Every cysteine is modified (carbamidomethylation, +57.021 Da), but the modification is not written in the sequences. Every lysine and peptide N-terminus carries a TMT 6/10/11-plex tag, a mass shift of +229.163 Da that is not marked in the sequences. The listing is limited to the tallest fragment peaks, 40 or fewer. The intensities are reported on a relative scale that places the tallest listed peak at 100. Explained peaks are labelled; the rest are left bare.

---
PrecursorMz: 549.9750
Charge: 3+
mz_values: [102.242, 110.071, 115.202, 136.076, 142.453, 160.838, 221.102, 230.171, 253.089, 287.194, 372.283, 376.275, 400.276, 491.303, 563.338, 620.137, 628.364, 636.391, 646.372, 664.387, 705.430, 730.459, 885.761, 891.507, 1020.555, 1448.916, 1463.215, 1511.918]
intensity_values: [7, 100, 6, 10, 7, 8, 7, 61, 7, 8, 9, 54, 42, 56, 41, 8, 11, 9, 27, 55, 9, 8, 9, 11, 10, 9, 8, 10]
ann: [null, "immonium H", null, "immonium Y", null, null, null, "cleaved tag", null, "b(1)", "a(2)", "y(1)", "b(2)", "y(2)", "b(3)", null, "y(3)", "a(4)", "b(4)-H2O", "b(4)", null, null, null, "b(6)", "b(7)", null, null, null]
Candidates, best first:
#1 GIYTLNEHDK [very strong]
Elemental formula: C68[13C]8H120N16[15N]2O22 | Error: -0.1 ppm | Matched intensity: 83% | Backbone bonds with an ion: 8 of 9 | Observed mass: 1646.903 Da | Stretches of unproven order: L5-N6

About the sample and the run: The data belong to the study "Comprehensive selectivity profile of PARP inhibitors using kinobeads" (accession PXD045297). Source species: Homo sapiens. Experimental condition: material: lysate mix of HEK293, K-562, HepG2 cells and placenta; method: kinobeads pull-down, TMT labelled. Digested with trypsin.